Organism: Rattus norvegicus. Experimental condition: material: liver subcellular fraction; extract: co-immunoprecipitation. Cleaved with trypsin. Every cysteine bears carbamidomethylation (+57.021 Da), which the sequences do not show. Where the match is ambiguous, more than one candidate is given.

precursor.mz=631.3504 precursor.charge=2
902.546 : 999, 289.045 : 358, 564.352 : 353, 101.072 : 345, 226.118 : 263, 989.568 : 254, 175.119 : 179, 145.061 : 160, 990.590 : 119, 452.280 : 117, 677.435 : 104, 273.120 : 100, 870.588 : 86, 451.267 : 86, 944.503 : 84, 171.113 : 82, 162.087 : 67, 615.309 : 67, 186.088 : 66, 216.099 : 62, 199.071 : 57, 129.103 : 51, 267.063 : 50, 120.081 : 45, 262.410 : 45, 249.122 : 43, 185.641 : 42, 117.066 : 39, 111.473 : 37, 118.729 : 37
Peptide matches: {"SGQSPQILIYR": 0.99}
Calculated mass: 1260.6826 Da
Explained intensity: 63%
Backbone bonds with an ion: 7 of 10
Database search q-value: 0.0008
Protein: Ig-like domain-containing protein (ENSRNOG00000068381, A0A8I6A7L1)
Neutral mass: 1260.686 Da
What each peak is:
902.546 : 999 "y7", 289.045 : 358 "n/a", 564.352 : 353 "y4", 101.072 : 345 "imm(Q)", 226.118 : 263 "PQ internal", 989.568 : 254 "n/a", 175.119 : 179 "y1", 145.061 : 160 "b2", 990.590 : 119 "n/a", 452.280 : 117 "n/a", 677.435 : 104 "y5", 273.120 : 100 "b3", 870.588 : 86 "n/a", 451.267 : 86 "y3", 944.503 : 84 "n/a", 171.113 : 82 "n/a", 162.087 : 67 "n/a", 615.309 : 67 "n/a", 186.088 : 66 "GQ internal", 216.099 : 62 "QS internal", 199.071 : 57 "n/a", 129.103 : 51 "n/a", 267.063 : 50 "n/a", 120.081 : 45 "n/a", 262.410 : 45 "n/a", 249.122 : 43 "n/a", 185.641 : 42 "n/a", 117.066 : 39 "a2", 111.473 : 37 "n/a", 118.729 : 37 "n/a"